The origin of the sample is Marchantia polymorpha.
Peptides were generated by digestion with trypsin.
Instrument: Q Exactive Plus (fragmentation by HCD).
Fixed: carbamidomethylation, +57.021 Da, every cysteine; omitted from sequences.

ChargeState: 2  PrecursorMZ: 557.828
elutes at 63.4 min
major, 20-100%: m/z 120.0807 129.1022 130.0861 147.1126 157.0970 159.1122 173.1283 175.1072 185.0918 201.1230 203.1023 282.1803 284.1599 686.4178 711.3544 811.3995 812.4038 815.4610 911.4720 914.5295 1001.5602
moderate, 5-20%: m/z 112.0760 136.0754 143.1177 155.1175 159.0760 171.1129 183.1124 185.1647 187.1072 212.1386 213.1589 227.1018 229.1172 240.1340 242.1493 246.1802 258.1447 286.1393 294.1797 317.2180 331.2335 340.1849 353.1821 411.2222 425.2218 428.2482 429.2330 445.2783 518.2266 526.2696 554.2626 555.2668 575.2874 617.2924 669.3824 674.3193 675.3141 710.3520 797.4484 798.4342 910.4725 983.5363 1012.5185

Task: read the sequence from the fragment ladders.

Neutral mass 1113.641 Da (precursor m/z 557.828, 2+).

Reading from the C-terminal end, the y series starts at water plus a proton (19.018):
y1 147.1126: +128.0948 = K
y2 246.1802: +99.0676 = V
y3 317.2180: +71.0378 = A
y4 445.2783: +128.0603 = Q
y6 686.4178: +241.1395 = a gap consistent with L/I + Q
y7 815.4610: +129.0432 = E
y8 914.5295: +99.0685 = V
y9 1001.5602: +87.0307 = S
Mass difference, last y ion to MH+: 113.09 = L/I

In the b series, reading runs from the N-terminus and begins at a proton (1.007):
b2 201.1230: +200.1157 = a gap consistent with L/I + S, or T + V
b4 429.2330: +228.1100 = a gap consistent with D + L/I, or E + V, or M + P
b(n) 798.4342: +369.2012 = a stretch of undetermined residues
MH+ less water exceeds the last b ion by 298.20, corresponding to a stretch of undetermined residues

Result: LSVE[241.1395 Da]QAVK, incomplete where a mass is shown. Leu and Ile weigh the same, so both are written L.

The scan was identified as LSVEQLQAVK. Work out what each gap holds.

QL weighs 241.143, for the gap of 241.1395.
Its calculated mass is 1113.639 Da, and the precursor gives 1113.641.

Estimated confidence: 99%
Peak labels:
- y7, 815.4610
- b2, 201.1230
- y1-NH3, 130.0861
- a2, 173.1283
- y9, 1001.5602
- y8, 914.5295
- y1, 147.1126
- y6, 686.4178
- y1-H2O, 129.1022
- int(SV-CO), 159.1122
- b3-H2O, 282.1803
- y3, 317.2180
- int(VE), 229.1172
- y4, 445.2783
- b4-H2O, 411.2222
- int(AV), 171.1129
- int(AV-CO), 143.1177
- int(SV), 187.1072
- y7-H2O, 797.4484
- b2-H2O, 183.1124
- b7, 798.4342
- y4-NH3, 428.2482
- y2, 246.1802
- int(QL), 242.1493
- b4, 429.2330